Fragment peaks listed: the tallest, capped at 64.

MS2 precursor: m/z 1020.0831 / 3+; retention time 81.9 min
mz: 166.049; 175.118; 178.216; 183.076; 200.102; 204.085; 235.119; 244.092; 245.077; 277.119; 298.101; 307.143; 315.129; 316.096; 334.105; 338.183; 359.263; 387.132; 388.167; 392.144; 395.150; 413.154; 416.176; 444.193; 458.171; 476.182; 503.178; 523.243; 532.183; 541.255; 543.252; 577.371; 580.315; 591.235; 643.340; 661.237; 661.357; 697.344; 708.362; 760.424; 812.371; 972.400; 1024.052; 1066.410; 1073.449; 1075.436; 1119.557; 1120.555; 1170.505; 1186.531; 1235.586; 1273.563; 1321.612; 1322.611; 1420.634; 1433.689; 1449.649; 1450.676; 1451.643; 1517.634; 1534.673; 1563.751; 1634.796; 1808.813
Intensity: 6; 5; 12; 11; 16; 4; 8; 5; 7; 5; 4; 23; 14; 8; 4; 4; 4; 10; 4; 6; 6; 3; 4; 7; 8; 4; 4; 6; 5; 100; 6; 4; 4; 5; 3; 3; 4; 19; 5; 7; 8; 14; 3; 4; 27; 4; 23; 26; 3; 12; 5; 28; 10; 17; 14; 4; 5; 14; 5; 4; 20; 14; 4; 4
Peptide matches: {"AQDEFEC[Carbamidomethyl]ANGEC[Carbamidomethyl]INFSLTC[Carbamidomethyl]DGVPHC[Carbamidomethyl]K": 0.99}
Calculated mass: 3057.2361 Da
Error: -2.8 ppm
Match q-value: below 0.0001
Observed mass: 3057.227 Da
Fragment matches:
m/z 183.076: b2-NH3
m/z 200.102: b2
m/z 235.119: internal PH
m/z 244.092: internal QD
m/z 245.077: internal DE
m/z 277.119: internal EF
m/z 298.101: b3-NH3
m/z 307.143: y2
m/z 315.129: b3
m/z 388.167: internal C[Carbamidomethyl]IN
m/z 392.144: internal DEF
m/z 395.150: internal PHC[Carbamidomethyl]
m/z 523.243: y4-H2O
m/z 541.255: y4
m/z 591.235: b5
m/z 697.344: y6
m/z 812.371: y7
m/z 972.400: y8
m/z 1073.449: y9
m/z 1186.531: y10
m/z 1273.563: y11
m/z 1420.634: y12
m/z 1534.673: y13
Likely also present: EGM[Oxidation]AALQSDPWQQELYR [z=2] - y1 175.118, b3 334.105, y2 338.183, b5 476.182, y5 708.362, y8 1119.557, y10 1321.612

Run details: The sample under study is from Homo sapiens. Recorded for this sample: material: retinal pigment epithelium, organelle-enriched fraction; clinical group: early AMD (Minnesota Grading System stage 2). Enzyme used for proteolysis: trypsin. Spectra were acquired on Orbitrap Fusion Lumos.